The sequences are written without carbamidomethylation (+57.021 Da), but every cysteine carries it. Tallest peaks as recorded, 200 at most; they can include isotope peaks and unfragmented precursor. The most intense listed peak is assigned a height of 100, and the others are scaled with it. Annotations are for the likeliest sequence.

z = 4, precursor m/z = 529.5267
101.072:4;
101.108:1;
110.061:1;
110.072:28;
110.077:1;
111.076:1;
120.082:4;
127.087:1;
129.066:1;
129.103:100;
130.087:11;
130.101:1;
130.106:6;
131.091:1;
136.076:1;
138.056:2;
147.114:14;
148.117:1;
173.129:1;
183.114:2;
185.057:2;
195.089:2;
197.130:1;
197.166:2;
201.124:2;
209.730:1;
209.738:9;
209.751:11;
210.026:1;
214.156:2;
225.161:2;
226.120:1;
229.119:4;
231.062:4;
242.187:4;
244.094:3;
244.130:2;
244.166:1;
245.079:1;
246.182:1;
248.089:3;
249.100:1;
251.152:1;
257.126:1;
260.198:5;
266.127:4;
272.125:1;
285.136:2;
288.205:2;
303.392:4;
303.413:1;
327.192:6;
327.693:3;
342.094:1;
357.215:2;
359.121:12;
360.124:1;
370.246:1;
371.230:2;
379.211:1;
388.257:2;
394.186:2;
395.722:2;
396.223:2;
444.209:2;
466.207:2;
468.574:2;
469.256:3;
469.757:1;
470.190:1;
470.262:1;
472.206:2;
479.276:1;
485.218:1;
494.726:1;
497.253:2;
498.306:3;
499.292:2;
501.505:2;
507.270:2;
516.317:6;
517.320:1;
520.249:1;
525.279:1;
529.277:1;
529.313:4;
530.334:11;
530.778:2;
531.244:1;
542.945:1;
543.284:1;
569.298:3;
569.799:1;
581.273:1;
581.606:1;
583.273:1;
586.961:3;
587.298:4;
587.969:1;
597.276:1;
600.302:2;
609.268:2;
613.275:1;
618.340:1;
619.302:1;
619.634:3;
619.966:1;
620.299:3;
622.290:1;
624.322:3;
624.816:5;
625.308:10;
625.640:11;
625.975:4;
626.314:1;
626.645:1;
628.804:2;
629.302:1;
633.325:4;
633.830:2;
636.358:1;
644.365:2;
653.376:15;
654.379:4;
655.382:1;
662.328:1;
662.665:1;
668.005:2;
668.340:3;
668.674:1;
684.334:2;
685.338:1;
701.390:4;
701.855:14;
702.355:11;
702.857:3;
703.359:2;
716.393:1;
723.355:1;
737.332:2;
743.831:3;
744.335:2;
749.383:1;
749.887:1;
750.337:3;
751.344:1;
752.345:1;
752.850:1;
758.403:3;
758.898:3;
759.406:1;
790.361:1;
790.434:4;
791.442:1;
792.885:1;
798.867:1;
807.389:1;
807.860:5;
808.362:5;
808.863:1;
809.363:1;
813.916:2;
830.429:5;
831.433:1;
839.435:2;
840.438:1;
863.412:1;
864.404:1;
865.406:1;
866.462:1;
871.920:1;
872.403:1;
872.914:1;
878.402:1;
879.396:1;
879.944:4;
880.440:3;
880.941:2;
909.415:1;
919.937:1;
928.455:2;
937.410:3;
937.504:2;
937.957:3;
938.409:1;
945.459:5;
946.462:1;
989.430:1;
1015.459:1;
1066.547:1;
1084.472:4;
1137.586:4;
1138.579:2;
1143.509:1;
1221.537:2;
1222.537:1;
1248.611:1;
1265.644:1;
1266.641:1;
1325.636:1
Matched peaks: 101.072 Q immonium; 101.108 K immonium; 110.072 H immonium; 111.076 H immonium M+1; 120.082 F immonium; 129.103 y1-H2O; 130.087 y1-NH3; 130.106 y1-H2O M+1; 131.091 y1-NH3 M+1; 147.114 y1; 148.117 y1 M+1; 225.161 b2-NH3; 242.187 b2; 260.198 y2; 327.192 y5++; 327.693 y5++ M+1; 357.215 b3; 359.121 internal-N(+0.98)DQ; 360.124 internal-N(+0.98)DQ M+1; 370.246 y3-H2O; 371.230 y3-NH3; 379.211 internal-QIH; 388.257 y3; 394.186 internal-HQQ; 395.722 y6++; 396.223 y6++ M+1; 466.207 internal-HQAE; 469.256 y7++; 469.757 y7++ M+1; 470.262 y7++ M+2; 472.206 internal-N(+0.98)DQI; 485.218 internal-AEFH; 498.306 y4-H2O; 499.292 y4-NH3; 507.270 internal-QIHQ; 516.317 y4; 517.320 y4 M+1; 525.279 b9++; 531.244 internal-HHQQ; 569.298 y9++; 569.799 y9++ M+1; 583.273 b5-NH3; 586.961 y14+++; 587.298 y14+++ M+1; 600.302 b5; 619.302 b15+++; 624.322 y10-H2O++; 624.816 y10-NH3++; 625.308 y15+++; 625.640 y15+++ M+1; 625.975 y15+++ M+2; 626.314 y15+++ M+3; 633.325 y10++; 633.830 y10++ M+1; 653.376 y5; 654.379 y5 M+1; 655.382 y5 M+2; 668.005 y16+++; 668.340 y16+++ M+1; 668.674 y16+++ M+2; 701.855 y11++; 702.355 y11++ M+1; 702.857 y11++ M+2; 703.359 y11++ M+3; 723.355 b12-NH3++; 758.403 y12++; 758.898 y12++ M+1; 759.406 y12++ M+2; 790.434 y6; 791.442 y6 M+1; 813.916 y13-NH3++; 879.944 y14++; 880.440 y14++ M+1; 880.941 y14++ M+2; 919.937 b15-NH3++; 928.455 b15++; 937.504 y7; 1066.547 y8; 1137.586 y9; 1248.611 y10-NH3; 1265.644 y10; 1266.641 y10 M+1
Top candidate: LKN(+0.98)DQIHQAEFHHQQIK
Probability correct: 98%
Formula: C93H143N29O28; Monoisotopic mass: 2114.0657 Da; Measured neutral mass: 2114.078 Da

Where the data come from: Sample from Drosophila melanogaster. Proteolytic enzyme: trypsin. Fragmentation by HCD.